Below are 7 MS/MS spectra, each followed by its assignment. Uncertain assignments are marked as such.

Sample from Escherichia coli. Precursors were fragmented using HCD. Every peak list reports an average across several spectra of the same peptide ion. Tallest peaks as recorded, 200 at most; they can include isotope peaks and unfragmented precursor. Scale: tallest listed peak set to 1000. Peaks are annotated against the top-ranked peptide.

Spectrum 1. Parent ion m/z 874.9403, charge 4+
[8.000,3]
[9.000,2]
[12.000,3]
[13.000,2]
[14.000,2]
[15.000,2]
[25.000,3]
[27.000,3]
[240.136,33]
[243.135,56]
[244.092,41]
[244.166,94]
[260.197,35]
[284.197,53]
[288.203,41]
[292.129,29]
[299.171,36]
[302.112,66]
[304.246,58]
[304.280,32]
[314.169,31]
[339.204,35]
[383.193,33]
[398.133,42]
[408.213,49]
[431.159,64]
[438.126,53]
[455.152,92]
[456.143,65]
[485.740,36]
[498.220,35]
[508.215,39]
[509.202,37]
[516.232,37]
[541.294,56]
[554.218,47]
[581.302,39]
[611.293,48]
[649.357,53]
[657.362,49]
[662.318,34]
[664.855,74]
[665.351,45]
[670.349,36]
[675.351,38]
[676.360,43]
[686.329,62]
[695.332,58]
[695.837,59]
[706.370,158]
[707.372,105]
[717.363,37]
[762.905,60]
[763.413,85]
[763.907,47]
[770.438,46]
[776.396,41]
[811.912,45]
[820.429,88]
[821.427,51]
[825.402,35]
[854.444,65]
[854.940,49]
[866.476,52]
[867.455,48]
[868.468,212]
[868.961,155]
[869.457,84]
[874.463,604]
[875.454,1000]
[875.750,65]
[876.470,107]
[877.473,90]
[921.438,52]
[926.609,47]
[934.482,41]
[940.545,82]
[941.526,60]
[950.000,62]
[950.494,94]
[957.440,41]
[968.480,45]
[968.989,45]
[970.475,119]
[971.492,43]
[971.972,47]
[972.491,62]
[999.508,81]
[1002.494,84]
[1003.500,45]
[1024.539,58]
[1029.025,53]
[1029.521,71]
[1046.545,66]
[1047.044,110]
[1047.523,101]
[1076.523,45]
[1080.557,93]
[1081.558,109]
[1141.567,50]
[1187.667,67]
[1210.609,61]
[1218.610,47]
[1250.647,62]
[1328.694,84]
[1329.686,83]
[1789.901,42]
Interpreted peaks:
244.166	y2 +PK
657.362	y6
770.438	y7 +L
940.545	y9 +GL
854.444	y16^2
695.332	b13^2
1789.901	b17
972.491	b19^2 +PG
686.329	b13-18^2
695.837	b13^2 isotope
854.940	y16^2 isotope
Putative peptide: LGDHPQNPSWSLGVLGMPGFTAYMGLLDIGQPK
ID confidence: low, 60%

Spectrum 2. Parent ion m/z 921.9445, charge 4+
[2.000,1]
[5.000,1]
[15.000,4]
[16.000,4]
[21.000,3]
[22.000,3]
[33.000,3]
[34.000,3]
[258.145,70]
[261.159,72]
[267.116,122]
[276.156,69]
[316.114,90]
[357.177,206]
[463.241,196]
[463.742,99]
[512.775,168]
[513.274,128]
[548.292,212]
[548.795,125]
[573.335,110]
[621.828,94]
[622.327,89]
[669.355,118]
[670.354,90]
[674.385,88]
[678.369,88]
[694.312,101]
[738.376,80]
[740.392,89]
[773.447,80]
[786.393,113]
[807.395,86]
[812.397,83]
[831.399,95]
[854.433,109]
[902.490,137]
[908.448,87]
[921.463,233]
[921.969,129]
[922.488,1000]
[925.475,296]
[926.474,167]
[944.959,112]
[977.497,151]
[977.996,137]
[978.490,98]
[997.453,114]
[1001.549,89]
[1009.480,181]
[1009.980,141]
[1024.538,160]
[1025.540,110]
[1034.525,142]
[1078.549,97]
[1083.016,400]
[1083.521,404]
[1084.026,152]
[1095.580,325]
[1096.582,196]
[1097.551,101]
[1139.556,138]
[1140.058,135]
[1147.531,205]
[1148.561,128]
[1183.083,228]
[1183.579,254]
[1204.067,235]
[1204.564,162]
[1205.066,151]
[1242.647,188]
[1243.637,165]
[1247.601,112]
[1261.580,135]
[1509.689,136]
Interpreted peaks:
1509.689	y14
669.355	b7
740.392	b8 +A
854.433	b9 +N
925.475	b10 +A
1024.538	b11 +V
1095.580	b12 +A
1242.647	b13 +F
908.448	b10-17
1078.549	b12-17
316.114	int(DEA)
670.354	b7 isotope
926.474	b10 isotope
1025.540	b11 isotope
1096.582	b12 isotope
1243.637	b13 isotope
Putative peptide: LGGAQEIANAVAFLASDEAAYITGETLHVN[+0.9840]GGMYMV
ID confidence: low, 60%

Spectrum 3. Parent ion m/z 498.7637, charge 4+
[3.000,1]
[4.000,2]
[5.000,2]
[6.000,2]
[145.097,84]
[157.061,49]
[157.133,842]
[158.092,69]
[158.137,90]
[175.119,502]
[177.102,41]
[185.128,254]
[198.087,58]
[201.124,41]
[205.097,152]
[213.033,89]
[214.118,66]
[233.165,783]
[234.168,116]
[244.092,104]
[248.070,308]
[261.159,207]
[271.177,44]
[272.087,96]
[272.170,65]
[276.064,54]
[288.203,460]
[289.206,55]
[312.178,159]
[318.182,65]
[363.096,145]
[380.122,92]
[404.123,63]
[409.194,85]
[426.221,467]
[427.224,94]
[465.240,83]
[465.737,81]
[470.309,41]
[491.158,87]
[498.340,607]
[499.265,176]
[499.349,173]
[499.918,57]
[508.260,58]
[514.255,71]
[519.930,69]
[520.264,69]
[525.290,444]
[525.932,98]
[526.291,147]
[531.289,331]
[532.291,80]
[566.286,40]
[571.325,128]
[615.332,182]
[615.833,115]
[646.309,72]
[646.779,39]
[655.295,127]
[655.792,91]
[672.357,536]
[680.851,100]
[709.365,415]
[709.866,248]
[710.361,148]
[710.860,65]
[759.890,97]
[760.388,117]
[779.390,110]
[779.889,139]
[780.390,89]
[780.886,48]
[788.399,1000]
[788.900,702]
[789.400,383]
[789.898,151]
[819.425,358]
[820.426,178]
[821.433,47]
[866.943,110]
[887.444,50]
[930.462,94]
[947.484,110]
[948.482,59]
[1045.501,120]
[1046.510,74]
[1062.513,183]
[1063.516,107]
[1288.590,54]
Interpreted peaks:
175.119	y1 +R
288.203	y2 +L
531.289	y4 +NE
646.309	y5 +D
615.332	y10^2
680.851	y11^2 +M
709.365	y12^2 +G
759.890	y13^2 +T
261.159	b2 +LF
318.182	b3 +G
788.399	b15^2
525.932	b15^3
158.092	y1-17
271.177	y2-17
779.390	b15-18^2
779.889	b15-17^2
233.165	a2
177.102	int(FG-28)
205.097	int(FG)
214.118	int(GVG)
244.092	int(NE)
234.168	a2 isotope
289.206	y2 isotope
532.291	y4 isotope
615.833	y10^2 isotope
709.866	y12^2 isotope
710.361	y12^2 2nd isotope
710.860	y12^2 3rd isotope
760.388	y13^2 isotope
780.390	b15-17^2 isotope
780.886	b15-17^2 2nd isotope
788.900	b15^2 isotope
789.400	b15^2 2nd isotope
789.898	b15^2 3rd isotope
Putative peptide: LFGVGTGMGLRKEDNELR
ID confidence: very high, 99%
Matched intensity: 48%
Taxon: Escherichia coli

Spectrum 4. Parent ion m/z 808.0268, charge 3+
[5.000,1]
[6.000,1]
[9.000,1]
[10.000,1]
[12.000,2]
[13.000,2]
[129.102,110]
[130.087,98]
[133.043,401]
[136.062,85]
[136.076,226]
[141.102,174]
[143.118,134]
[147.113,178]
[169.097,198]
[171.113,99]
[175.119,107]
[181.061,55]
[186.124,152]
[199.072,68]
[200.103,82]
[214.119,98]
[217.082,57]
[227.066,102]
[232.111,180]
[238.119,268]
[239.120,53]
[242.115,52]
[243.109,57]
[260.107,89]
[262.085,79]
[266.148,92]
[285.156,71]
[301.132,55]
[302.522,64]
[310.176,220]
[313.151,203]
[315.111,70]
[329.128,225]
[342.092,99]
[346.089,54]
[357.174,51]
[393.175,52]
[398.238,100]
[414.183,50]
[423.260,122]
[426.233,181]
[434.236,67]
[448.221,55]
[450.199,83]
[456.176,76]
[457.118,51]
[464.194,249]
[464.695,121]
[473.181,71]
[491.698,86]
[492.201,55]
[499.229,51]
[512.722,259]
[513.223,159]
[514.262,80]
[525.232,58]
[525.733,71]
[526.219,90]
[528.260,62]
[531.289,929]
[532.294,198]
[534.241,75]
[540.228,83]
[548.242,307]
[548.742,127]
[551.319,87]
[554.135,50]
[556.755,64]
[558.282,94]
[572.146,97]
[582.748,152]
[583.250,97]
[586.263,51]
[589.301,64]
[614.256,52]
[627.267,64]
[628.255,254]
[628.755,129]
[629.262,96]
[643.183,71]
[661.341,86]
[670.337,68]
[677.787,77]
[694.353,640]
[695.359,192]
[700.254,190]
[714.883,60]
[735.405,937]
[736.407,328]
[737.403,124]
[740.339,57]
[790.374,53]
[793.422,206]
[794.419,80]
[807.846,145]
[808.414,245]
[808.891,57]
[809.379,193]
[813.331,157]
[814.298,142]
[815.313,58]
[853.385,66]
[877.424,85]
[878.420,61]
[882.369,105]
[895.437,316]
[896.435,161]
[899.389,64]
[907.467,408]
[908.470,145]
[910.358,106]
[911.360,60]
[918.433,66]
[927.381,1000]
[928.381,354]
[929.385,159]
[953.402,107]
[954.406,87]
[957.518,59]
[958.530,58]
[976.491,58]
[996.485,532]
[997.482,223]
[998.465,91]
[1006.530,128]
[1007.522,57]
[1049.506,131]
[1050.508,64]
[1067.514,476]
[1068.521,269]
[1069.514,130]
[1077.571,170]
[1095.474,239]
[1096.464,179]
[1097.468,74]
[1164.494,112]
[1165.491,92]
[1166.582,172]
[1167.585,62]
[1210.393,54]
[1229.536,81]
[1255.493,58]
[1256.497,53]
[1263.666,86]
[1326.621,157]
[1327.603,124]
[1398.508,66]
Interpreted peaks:
147.113	y1 +K
310.176	y2 +Y
423.260	y3 +I
551.319	y5 +GA
735.405	y7 +PS
895.437	y8 +C[+57.0215]
448.221	y8^2
996.485	y9 +T
1067.514	y10 +A
1166.582	y11 +V
1326.621	y12 +C[+57.0215]
540.228	b4
700.254	b5 +C[+57.0215]
813.331	b6 +L
1096.464	b9 +N[+0.9840]PA
129.102	y1-18
130.087	y1-17
877.424	y8-18
1049.506	y10-18
910.358	b7-18
456.176	b7-17^2
927.381	b16-18^2
242.115	int(PSG)
313.151	int(PSGA)
329.128	int(PAC[+57.0215])
426.233	int(PSGAI)
499.229	int(PAC[+57.0215]VA)
589.301	int(PSGAIY)
133.043	immonium C(cam)
136.076	immonium Y
736.407	y7 isotope
737.403	y7 2nd isotope
878.420	y8-18 isotope
896.435	y8 isotope
911.360	b7-18 isotope
997.482	y9 isotope
1050.508	y10-18 isotope
1068.521	y10 isotope
1069.514	y10 2nd isotope
1097.468	b9 isotope
1167.585	y11 isotope
1327.603	y12 isotope
Putative peptide: LC[+57.0215]EHC[+57.0215]LN[+0.9840]PAC[+57.0215]VATC[+57.0215]PSGAIYK
ID confidence: very high, 99%
Matched intensity: 40%
Taxon: Escherichia coli

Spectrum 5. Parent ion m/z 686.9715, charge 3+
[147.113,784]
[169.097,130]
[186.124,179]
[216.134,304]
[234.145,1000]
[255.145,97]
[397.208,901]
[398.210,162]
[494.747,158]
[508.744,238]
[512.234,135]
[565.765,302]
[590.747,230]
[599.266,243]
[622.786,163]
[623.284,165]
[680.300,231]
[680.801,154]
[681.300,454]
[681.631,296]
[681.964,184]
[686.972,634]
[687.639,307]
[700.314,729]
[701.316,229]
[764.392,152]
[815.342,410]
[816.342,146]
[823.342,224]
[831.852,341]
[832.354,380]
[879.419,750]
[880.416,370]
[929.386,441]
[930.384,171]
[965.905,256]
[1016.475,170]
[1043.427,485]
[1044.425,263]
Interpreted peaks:
147.113	y1 +K
234.145	y2 +S
397.208	y3 +Y
512.234	y4 +D
599.266	y5 +S
700.314	y6 +T
815.342	y7 +N[+0.9840]
929.386	y8 +N
1043.427	y9 +N
590.747	y10^2 +H
965.905	y17^2
186.124	b2 +KG
764.392	b7
879.419	b8 +D
1016.475	b9 +H
508.744	b9^2
565.765	b10^2 +N
622.786	b11^2 +N
680.300	b12^2 +N[+0.9840]
831.852	b15^2 +TSD
216.134	y2-18
169.097	b2-17
823.342	b15-17^2
681.300	prec-17^3
686.972	prec^3
398.210	y3 isotope
623.284	b11^2 isotope
680.801	b12^2 isotope
681.631	prec-17^3 isotope
681.964	prec-17^3 2nd isotope
701.316	y6 isotope
816.342	y7 isotope
832.354	b15^2 isotope
880.416	b8 isotope
930.384	y8 isotope
1044.425	y9 isotope
Putative peptide: KGNTSLYDHNNN[+0.9840]TSDYSK
ID confidence: high, 95%
Matched intensity: 96%
Taxon: Escherichia coli

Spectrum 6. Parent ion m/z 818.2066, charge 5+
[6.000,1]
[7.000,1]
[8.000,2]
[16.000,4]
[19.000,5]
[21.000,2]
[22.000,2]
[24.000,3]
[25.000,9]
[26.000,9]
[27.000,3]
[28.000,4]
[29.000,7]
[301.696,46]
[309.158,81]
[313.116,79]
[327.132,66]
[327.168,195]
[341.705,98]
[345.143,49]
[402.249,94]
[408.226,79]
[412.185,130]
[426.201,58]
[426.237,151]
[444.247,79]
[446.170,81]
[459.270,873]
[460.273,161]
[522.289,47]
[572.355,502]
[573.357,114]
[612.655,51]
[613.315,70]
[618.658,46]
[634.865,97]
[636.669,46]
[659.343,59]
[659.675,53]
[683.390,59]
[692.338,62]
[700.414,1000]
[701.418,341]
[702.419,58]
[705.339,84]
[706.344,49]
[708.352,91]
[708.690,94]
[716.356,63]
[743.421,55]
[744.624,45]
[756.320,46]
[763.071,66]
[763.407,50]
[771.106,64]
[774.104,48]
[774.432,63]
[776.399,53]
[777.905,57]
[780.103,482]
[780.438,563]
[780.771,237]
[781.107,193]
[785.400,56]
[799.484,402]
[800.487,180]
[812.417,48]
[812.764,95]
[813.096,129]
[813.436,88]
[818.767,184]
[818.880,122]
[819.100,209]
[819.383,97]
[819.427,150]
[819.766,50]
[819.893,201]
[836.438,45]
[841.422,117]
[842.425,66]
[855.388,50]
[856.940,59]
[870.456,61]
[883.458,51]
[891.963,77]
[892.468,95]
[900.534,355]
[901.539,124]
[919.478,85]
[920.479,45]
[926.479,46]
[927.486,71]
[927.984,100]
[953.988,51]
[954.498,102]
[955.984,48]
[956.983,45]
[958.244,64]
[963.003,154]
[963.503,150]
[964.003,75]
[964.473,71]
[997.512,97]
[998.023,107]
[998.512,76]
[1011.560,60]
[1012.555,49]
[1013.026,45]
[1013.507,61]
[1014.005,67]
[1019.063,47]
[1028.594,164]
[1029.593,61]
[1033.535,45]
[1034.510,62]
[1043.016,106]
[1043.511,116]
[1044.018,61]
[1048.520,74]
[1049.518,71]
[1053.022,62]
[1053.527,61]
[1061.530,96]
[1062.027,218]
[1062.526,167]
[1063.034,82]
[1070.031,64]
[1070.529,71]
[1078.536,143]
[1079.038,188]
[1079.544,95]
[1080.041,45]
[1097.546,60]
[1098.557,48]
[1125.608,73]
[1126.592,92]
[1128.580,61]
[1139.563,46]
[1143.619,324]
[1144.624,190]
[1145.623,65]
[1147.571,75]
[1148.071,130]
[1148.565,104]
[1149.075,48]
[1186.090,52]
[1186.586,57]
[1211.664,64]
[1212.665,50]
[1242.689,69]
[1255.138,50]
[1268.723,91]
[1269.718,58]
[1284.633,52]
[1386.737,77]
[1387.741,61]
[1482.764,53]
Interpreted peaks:
402.249	y3 +QVR
459.270	y4 +G
572.355	y5 +L
700.414	y6 +Q
799.484	y7 +V
900.534	y8 +T
1028.594	y9 +Q
1143.619	y10 +D
1242.689	y11 +V
1386.737	y13 +GS
836.438	y16^2 +VDA
708.352	b14^2
683.390	y6-17
1011.560	y9-17
1125.608	y10-18
1126.592	y10-17
777.905	y15-18^2
955.984	b19-17^2
1013.507	b20-17^2
1048.520	b21-18^2
327.132	int(DQT-18)
345.143	int(DQT)
446.170	int(C[+57.0215]AVD)
460.273	y4 isotope
573.357	y5 isotope
701.418	y6 isotope
702.419	y6 2nd isotope
800.487	y7 isotope
901.539	y8 isotope
1012.555	y9-17 isotope
1014.005	b20-17^2 isotope
1029.593	y9 isotope
1144.624	y10 isotope
1145.623	y10 2nd isotope
1387.741	y13 isotope
Putative peptide: LADTTTVN[+0.9840]GGTVHFKGEVVN[+0.9840]AAC[+57.0215]AVDAGSVDQTVQLGQVR
ID confidence: high, 90%
Matched intensity: 38%

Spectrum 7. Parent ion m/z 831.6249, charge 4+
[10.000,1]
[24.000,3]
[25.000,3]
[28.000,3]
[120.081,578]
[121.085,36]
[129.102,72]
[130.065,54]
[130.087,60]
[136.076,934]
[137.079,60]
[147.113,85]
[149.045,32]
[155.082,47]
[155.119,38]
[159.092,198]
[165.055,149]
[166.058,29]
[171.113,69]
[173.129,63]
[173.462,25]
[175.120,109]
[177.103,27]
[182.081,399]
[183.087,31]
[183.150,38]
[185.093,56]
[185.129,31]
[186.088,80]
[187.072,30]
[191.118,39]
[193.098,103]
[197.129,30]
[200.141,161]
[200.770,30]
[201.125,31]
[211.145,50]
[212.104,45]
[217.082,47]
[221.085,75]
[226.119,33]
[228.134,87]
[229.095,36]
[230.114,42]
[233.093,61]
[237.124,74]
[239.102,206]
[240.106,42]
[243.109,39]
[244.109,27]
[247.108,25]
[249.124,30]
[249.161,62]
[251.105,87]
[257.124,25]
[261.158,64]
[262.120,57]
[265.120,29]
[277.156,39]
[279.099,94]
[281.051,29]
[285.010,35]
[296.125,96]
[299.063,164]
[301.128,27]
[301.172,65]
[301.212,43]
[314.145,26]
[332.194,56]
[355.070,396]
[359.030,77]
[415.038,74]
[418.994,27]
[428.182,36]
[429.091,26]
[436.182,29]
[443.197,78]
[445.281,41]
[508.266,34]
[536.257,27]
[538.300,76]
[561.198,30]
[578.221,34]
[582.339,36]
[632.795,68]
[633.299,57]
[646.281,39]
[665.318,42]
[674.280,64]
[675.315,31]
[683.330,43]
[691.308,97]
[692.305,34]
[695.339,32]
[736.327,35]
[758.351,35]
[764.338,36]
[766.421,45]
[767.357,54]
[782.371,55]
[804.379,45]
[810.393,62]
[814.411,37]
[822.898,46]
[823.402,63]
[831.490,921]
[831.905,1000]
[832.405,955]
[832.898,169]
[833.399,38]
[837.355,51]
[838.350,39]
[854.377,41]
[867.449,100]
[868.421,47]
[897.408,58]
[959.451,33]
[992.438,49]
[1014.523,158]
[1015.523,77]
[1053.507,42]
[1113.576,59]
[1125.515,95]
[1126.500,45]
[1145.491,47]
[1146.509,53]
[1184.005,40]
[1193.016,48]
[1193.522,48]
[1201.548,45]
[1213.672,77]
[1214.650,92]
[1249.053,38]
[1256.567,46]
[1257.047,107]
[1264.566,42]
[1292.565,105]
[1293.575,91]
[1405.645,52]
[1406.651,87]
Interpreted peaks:
182.081	y1 +Y
239.102	y2 +G
296.125	y3 +G
443.197	y4 +F
171.113	b2 +LG
1145.491	b10
1292.565	b11 +F
1405.645	b12 +I
1256.567	b22^2
854.377	b7-18
428.182	b7-17^2
1126.500	b20-18^2
1184.005	b21-17^2
1264.566	a11
186.088	int(GAG)
257.124	int(GAGA)
262.120	int(FGG)
120.081	immonium F
136.076	immonium Y
159.092	immonium W
121.085	immonium F isotope
137.079	immonium Y isotope
183.087	y1 isotope
240.106	y2 isotope
1146.509	b10 isotope
1293.575	b11 isotope
1406.651	b12 isotope
Putative peptide: LGWSQYHDTGFIDNNGPTHENQLGAGAFGGY
ID confidence: high, 90%
Matched intensity: 28%